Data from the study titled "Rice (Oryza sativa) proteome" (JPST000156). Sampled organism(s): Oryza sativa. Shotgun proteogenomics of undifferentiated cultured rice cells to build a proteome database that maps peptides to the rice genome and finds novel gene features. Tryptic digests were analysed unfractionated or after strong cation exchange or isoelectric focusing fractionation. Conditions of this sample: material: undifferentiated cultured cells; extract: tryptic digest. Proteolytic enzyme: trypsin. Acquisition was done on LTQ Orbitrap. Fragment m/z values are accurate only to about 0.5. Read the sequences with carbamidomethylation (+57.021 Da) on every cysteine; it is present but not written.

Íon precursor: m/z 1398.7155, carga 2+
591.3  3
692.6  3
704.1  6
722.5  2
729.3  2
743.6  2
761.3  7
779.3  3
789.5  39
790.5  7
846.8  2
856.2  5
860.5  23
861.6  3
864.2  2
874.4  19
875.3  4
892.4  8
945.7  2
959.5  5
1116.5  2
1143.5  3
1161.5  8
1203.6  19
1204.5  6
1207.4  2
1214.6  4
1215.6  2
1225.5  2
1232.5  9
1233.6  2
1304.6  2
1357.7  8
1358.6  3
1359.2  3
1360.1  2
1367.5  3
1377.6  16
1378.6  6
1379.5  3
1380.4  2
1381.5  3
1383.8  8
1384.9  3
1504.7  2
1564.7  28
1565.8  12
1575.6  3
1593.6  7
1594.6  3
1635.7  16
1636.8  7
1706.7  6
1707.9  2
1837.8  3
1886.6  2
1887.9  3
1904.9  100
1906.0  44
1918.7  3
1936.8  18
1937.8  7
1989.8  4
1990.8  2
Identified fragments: 704.1 is b7-H2O | 722.5 is b7 | 761.3 is b8-H2O | 779.3 is b8 | 789.5 is y7 | 790.5 is y7 13C | 860.5 is y8 | 861.6 is y8 13C | 874.4 is b9-H2O | 875.3 is b9-H2O 13C | 892.4 is b9 | 959.5 is y9 | 1143.5 is b12-H2O | 1161.5 is b12 | 1203.6 is y11 | 1204.5 is y11 13C | 1214.6 is b13-H2O | 1232.5 is b13 | 1233.6 is b13 13C | 1304.6 is y12 | 1377.6 is b14-H2O | 1378.6 is b14-H2O 13C | 1383.8 is y13-H2O | 1384.9 is y13-H2O 13C | 1564.7 is y14 | 1565.8 is y14 13C | 1575.6 is b16-H2O | 1593.6 is b16 | 1594.6 is b16 13C | 1635.7 is y15 | 1636.8 is y15 13C | 1706.7 is y16 | 1707.9 is y16 13C | 1837.8 is b18 | 1887.9 is y18-NH3 | 1904.9 is y18 | 1906.0 is y18 13C | 1936.8 is b19 | 1937.8 is b19 13C
Assignment: LGSFAFVGLPTAAYPTPFVAPGEETTR (highly likely)
Chemical formula: C131H194N30O38
Precursor error: -0.2 ppm
Explained intensity: 87%